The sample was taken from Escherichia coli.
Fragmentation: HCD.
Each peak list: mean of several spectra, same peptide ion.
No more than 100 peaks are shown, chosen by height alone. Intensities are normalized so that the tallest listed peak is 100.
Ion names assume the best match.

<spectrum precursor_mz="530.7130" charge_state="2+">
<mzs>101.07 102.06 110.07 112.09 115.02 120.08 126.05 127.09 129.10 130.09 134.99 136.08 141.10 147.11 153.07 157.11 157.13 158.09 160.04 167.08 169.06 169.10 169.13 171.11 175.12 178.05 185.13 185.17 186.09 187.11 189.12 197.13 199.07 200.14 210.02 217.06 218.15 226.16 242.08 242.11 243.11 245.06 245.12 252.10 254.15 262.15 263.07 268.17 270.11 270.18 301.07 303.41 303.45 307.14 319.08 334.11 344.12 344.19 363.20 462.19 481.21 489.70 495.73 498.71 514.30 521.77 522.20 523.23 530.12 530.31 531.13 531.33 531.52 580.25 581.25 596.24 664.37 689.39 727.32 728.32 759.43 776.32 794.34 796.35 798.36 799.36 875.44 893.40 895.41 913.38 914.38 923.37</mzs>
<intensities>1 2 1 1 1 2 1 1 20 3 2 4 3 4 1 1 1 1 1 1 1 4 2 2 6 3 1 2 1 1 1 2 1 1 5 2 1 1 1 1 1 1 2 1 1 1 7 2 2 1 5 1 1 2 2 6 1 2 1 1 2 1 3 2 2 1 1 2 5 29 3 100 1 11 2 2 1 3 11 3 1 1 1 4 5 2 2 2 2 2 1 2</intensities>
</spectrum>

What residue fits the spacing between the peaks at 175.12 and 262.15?
gap=87.03; residue=serine (S); residue mass=87.03

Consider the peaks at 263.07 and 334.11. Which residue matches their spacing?
The interval measures 71.04 and matches alanine (A), residue mass 71.04.

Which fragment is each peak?
112.09: immonium R-NH3
120.08: immonium F
157.11: y1-H2O
158.09: y1-NH3
175.12: y1
199.07: b2-CH4SO
245.06: b2-H2O
245.12: y2-NH3
262.15: y2
263.07: b2
270.11: b3-CH4SO
334.11: b3
363.20: y3
498.71: precursor-CH4SO++
522.20: precursor-NH3++
523.23: y4
580.25: y5
581.25: y5 isotope
727.32: y6
728.32: y6 isotope
798.36: y7
799.36: y7 isotope
913.38: y8
914.38: y8 isotope

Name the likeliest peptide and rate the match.
1) M(+15.99)DAFGC(+57.02)TSR (99%)

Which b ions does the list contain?
b2 and b3.

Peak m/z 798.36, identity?
The peak at m/z 798.36 is assigned to y7, which represents the last 7 residues (AFGCTSR), charge 1+.

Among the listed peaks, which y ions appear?
y1, y2, y3, y4, y5, y6, y7 and y8.